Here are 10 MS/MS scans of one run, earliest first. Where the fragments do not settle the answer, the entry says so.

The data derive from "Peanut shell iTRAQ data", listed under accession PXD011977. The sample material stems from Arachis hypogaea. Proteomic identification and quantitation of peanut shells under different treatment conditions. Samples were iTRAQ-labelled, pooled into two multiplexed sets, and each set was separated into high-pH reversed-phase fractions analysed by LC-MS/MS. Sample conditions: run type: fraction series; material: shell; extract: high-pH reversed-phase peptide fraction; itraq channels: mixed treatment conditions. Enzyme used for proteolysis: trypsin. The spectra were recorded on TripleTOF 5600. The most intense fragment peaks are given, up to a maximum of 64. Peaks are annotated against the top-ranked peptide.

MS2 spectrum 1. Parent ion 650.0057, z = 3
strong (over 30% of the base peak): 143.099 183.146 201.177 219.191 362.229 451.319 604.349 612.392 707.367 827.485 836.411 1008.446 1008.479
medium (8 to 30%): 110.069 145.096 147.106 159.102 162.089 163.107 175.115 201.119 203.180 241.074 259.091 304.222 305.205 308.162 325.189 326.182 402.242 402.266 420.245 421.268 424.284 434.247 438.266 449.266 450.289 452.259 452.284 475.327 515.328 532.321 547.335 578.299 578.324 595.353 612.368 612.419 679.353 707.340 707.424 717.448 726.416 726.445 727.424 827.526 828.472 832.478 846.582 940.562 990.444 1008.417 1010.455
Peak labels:
b1	362.229
y3	402.242
a2	421.268
b2	449.266
y4	515.328
b3	578.299
y5-NH3	595.353
y5	612.392
a4	679.353
b4	707.340
y6	726.416
y7	827.485
y8	940.562
b7-H2O	990.444
b7	1008.446
Peptide call: [iTRAQ8plex]-GSEEEGDITNPINLR (near certain)
Bonds covered: 10 of 14; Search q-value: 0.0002

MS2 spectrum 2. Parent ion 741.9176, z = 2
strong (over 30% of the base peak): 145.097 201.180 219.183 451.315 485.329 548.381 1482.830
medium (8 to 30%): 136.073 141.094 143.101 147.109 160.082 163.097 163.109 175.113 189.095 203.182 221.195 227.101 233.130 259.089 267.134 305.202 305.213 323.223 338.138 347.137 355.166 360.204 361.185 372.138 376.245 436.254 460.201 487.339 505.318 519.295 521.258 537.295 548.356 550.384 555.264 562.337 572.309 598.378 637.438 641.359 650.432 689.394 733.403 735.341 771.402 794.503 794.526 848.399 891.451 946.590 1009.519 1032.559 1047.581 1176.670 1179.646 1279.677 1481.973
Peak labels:
imm. Y	136.073
cleaved tag	305.213
b1	436.254
y1	451.315
b2-H2O	519.295
b2	537.295
p-NH3^2	733.403
b4	771.402
y6	1047.581
p	1482.830
Peptide call: [iTRAQ8plex]-MTAYFNK[iTRAQ8plex] (very likely)
Bonds covered: 4 of 6; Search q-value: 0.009

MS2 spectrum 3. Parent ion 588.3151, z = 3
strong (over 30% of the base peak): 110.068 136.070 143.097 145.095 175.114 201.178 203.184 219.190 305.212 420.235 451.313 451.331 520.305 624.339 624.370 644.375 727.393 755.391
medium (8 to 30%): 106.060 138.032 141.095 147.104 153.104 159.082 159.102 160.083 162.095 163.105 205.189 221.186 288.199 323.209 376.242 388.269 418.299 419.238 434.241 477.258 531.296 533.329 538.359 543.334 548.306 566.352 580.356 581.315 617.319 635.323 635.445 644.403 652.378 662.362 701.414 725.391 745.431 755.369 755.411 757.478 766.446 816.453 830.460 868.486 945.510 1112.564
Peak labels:
y1	175.114
y2	288.199
cleaved tag	305.212
b1	420.235
b2	477.258
a3	520.305
y4	531.296
b3	548.306
b4-H2O	617.319
b4	635.323
y5	644.375
y7-NH3	868.486
Peptide call: [iTRAQ8plex]-DGASQDQILNEIR (very likely)
Bonds covered: 8 of 12; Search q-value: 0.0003

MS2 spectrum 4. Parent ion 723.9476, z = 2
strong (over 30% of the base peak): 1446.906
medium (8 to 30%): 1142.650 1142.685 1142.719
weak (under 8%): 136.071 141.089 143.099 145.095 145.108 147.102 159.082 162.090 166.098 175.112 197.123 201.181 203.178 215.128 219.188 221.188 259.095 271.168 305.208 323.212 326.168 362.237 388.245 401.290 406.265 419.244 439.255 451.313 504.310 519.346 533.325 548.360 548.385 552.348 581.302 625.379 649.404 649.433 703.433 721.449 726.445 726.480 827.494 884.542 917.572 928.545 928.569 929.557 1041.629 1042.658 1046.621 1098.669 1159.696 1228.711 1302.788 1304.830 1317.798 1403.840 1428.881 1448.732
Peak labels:
y3	401.290
b1	406.265
b2	519.346
b4-H2O	703.433
b4	721.449
y6	726.445
y7	827.494
b6	917.572
y8	928.545
y9	1041.629
b7	1046.621
b8	1159.696
Peptide call: [iTRAQ8plex]-TLTTPVELIR (very likely)
Bonds covered: 7 of 9; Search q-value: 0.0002

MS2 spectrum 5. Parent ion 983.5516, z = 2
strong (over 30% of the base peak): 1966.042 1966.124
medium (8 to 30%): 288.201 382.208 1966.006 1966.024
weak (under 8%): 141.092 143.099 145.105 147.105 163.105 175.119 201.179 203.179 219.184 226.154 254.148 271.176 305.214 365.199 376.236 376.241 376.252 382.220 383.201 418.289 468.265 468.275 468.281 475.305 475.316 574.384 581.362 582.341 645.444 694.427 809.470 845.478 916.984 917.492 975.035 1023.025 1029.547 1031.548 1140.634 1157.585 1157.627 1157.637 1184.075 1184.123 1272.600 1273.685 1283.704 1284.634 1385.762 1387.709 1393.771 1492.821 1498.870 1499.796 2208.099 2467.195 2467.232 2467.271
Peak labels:
y1	175.119
cleaved tag	305.214
b1	468.275
b2	581.362
b4	809.470
p-NH3^2	975.035
y11	1029.547
Peptide call: [iTRAQ8plex]-YILDQPAVGGSMVGVR (likely); alternatively [iTRAQ8plex]-YRASILTEM[Oxidation]HRIR (long shot)

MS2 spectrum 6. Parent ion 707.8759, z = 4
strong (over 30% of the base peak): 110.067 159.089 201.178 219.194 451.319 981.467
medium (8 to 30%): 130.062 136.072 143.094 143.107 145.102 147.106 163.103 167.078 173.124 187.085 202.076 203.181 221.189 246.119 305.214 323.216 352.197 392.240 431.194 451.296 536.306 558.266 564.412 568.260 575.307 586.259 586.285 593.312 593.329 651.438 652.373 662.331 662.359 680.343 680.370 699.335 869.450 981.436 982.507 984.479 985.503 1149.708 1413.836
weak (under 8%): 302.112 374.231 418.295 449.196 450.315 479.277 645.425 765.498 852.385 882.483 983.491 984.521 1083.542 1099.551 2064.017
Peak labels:
imm. W	159.089
cleaved tag	305.214
internal-THI	352.197
y4-H2O^2	374.231
b1	392.240
y1	451.319
b2	479.277
y2	564.412
b3-H2O	575.307
internal-PSYTH	586.259
b3	593.312
y3	651.438
b4-H2O	662.331
b4	680.343
b6	981.467
b16	2064.017
Peptide call: [iTRAQ8plex]-SSNSWDPSYTHIGIDVNSIK[iTRAQ8plex] (very likely)
Bonds covered: 9 of 19; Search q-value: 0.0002

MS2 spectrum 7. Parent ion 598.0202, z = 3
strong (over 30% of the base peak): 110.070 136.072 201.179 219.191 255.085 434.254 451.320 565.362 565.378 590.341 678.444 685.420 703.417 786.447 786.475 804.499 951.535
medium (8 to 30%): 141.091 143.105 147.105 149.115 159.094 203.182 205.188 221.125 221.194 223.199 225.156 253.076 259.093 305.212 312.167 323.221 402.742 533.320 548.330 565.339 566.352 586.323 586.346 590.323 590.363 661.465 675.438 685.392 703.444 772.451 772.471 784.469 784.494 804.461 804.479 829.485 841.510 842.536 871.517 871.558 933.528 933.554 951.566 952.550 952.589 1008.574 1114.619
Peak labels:
cleaved tag	305.212
b1	434.254
y1	451.320
b2	533.320
y2-NH3	548.330
y2	565.362
b3	590.341
a4	675.438
y3	678.444
b4-H2O	685.420
b4	703.417
b5-H2O	786.475
b5	804.479
y4	841.510
b6-H2O	933.528
b6	951.535
b7	1114.619
Peptide call: [iTRAQ8plex]-EVGLTFYLNK[iTRAQ8plex] (near certain)
Bonds covered: 9 of 9; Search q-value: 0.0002

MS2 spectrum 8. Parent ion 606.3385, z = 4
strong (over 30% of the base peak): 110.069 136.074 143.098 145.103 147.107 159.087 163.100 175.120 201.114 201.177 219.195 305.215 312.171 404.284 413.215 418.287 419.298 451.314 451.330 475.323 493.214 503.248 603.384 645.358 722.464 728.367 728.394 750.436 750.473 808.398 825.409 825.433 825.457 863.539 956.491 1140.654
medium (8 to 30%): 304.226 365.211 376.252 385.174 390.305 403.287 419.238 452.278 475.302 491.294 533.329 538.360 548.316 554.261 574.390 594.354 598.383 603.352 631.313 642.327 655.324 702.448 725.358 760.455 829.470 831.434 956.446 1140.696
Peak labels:
y1	175.120
cleaved tag	305.215
b1	404.284
b2	475.323
b3	574.390
b4	702.448
y7	829.470
y10	1140.654
Peptide call: [iTRAQ8plex]-VAVQLNDTHPTLAIPELMR (very likely)
Bonds covered: 7 of 18; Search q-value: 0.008

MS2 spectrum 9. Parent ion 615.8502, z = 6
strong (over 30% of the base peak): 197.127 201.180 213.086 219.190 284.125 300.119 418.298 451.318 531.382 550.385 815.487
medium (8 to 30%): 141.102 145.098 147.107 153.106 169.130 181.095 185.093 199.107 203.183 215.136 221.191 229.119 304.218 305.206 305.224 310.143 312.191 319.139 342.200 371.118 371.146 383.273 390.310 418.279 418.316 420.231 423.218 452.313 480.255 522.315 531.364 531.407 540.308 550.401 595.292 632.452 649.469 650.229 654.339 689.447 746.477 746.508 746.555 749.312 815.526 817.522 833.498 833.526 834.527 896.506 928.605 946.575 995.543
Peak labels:
internal-PDA	284.125
internal-SPD	300.119
internal-PTI	312.191
internal-GNF	319.139
internal-IVE	342.200
b1	418.298
y1	451.318
b2	531.382
y2	550.385
b4	689.447
b5	746.477
y4	746.508
b6-H2O	815.487
b6	833.498
b7	946.575
Peptide call: [iTRAQ8plex]-ILTGGSIVDSEGNFVQPTIVEISPDAPVVK[iTRAQ8plex] (very likely)
Bonds covered: 9 of 29; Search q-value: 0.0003

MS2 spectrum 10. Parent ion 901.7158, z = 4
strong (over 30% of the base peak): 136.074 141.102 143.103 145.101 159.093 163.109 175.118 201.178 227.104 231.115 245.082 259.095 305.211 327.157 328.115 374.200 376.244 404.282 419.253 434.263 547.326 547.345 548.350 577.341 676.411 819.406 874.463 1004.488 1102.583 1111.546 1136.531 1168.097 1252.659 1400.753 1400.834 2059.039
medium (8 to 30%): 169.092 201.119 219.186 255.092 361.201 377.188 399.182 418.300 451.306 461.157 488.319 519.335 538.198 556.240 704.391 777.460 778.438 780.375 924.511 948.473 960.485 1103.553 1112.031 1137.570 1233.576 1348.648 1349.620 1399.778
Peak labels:
imm. Y	136.074
imm. W	159.093
y1	175.118
y2	361.201
b1	434.263
a2	519.335
b2	547.345
y6	777.460
b5	874.463
y7	924.511
b7	1102.583
b9-H2O	1252.659
Peptide call: [iTRAQ8plex]-EIPDDLDPALYGFTEADLDREFFLGVWR (toss-up)